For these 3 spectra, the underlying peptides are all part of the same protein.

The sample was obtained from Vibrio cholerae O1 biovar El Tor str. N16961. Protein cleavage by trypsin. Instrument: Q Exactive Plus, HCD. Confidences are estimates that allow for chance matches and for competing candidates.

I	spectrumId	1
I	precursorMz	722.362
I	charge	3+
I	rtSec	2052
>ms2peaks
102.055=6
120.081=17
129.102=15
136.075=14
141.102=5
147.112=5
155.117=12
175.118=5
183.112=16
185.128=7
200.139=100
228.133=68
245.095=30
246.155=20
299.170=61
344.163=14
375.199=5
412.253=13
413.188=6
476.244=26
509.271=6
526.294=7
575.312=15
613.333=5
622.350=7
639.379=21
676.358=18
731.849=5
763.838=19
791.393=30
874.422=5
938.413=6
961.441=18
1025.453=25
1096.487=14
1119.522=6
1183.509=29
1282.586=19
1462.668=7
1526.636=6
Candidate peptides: {"NIALNIPM[Oxidation]VSASM[Oxidation]DTVTEAR": "secure"}
Peak labels: 175.118 y1; 246.155 y2; 375.199 y3; 476.244 y4; 575.312 y5; 676.358 y6; 791.393 y7; 938.413 y8; 1025.453 y9; 1096.487 y10; 1183.509 y11; 1282.586 y12; 763.838 y14²⁺; 228.133 b2; 299.170 b3; 412.253 b4; 526.294 b5; 639.379 b6; 874.422 y8-CH4SO; 1119.522 y11-CH4SO; 1462.668 y14-CH4SO; 509.271 b5-NH3; 622.350 b6-NH3; 200.139 a2; 185.128 int(IA); 245.095 int(PM[Oxidation]); 344.163 int(PM[Oxidation]V); 102.055 Imm-E

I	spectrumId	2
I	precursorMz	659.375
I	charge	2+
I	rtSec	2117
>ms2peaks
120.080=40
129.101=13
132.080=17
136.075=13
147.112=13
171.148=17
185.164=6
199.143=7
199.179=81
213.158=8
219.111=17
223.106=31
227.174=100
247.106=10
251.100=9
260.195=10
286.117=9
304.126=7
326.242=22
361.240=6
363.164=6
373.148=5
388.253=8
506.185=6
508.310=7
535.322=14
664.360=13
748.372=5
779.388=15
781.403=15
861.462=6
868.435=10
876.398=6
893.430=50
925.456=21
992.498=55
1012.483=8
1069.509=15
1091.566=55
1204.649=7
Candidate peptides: {"ILVVNDEFQLK": "secure"}
Peak labels: 147.112 y1; 260.195 y2; 388.253 y3; 535.322 y4; 664.360 y5; 779.388 y6; 893.430 y7; 992.498 y8; 1091.566 y9; 1204.649 y10; 227.174 b2; 326.242 b3; 129.101 y1-H2O; 876.398 y7-NH3; 199.179 a2; 171.148 int(VV-CO); 185.164 int(LV-CO); 199.143 int(VV); 213.158 int(LV); 506.185 int(NDEF); 120.080 Imm-F

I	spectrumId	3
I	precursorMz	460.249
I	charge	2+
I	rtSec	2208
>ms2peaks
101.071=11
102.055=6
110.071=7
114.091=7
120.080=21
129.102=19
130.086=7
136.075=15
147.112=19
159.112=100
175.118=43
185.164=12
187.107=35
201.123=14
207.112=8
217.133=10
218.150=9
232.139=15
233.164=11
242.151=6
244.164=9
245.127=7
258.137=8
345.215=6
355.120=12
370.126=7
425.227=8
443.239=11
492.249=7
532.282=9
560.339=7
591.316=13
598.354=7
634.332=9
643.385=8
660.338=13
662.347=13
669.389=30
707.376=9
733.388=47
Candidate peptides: {"SVAAVM[Oxidation]TPK": "secure"}
Peak labels: 147.112 y1; 244.164 y2; 345.215 y3; 492.249 y4; 591.316 y5; 662.347 y6; 733.388 y7; 187.107 b2; 129.102 y1-H2O; 130.086 y1-NH3; 598.354 y6-CH4SO; 669.389 y7-CH4SO; 159.112 a2; 242.151 int(VAA)

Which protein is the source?
Inosine-5'-monophosphate dehydrogenase (guaB, Q9KTW3).

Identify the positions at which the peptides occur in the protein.
NIALNIPMVSASMDTVTEAR (39-58), SVAAVMTPK (150-158), ILVVNDEFQLK (185-195).

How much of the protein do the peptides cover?
8% of the sequence (40 out of 489 residues).